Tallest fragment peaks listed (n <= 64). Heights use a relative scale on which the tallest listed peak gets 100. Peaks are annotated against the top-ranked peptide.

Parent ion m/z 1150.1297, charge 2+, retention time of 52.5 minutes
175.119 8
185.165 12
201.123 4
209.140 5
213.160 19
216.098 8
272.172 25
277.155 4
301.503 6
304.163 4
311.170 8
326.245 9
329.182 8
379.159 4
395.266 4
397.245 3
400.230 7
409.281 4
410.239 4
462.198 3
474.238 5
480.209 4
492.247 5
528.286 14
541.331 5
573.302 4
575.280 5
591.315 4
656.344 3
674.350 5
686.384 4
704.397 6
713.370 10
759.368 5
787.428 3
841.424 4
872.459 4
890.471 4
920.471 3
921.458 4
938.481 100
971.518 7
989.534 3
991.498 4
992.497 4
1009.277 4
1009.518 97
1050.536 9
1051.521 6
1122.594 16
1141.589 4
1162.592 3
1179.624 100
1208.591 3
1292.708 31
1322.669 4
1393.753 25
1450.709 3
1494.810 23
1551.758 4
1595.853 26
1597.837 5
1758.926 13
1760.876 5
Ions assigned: 175.12 -> y1, 185.17 -> a2, 201.12 -> int LS, 213.16 -> b2, 216.10 -> int SQ, 272.17 -> y2, 311.17 -> int LSQ-H2O, 326.25 -> b3, 329.18 -> int LSQ, 379.16 -> int SQY, 395.27 -> b4-H2O, 400.23 -> y3, 410.24 -> int IAPQ, 480.21 -> int SQYT, 492.25 -> int LSQY, 528.29 -> y5, 541.33 -> b5, 656.34 -> y6, 686.38 -> b6-H2O, 704.40 -> b6, 713.37 -> y7, 787.43 -> b7-H2O, 841.42 -> y8, 921.46 -> y9-NH3, 938.48 -> y9, 989.53 -> b9-H2O, 992.50 -> y10-NH3, 1009.52 -> y10, 1122.59 -> y11, 1162.59 -> y12-NH3, 1179.62 -> y12, 1292.71 -> y13, 1393.75 -> y14, 1494.81 -> y15, 1595.85 -> y16, 1758.93 -> y17
Peptide call: LVLSQYTTTLGIAPQGQGAQPR
Estimated confidence: 99%
Modified residues: none
Monoisotopic mass: 2298.2332 Da
Intensity explained: 83%
Cleavages seen: 18 of 21
Precursor neutral mass: 2298.245 Da
Order not fixed by the main ion series: L1-V2, S4-Q5, G18-A19

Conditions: The sample analysed here came from Streptomyces peucetius subsp. caesius. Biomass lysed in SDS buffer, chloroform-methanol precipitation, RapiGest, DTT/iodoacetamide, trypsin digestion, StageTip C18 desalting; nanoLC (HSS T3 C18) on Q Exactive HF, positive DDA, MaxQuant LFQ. Protease used: trypsin. Which instrument and fragmentation? Q Exactive HF and HCD.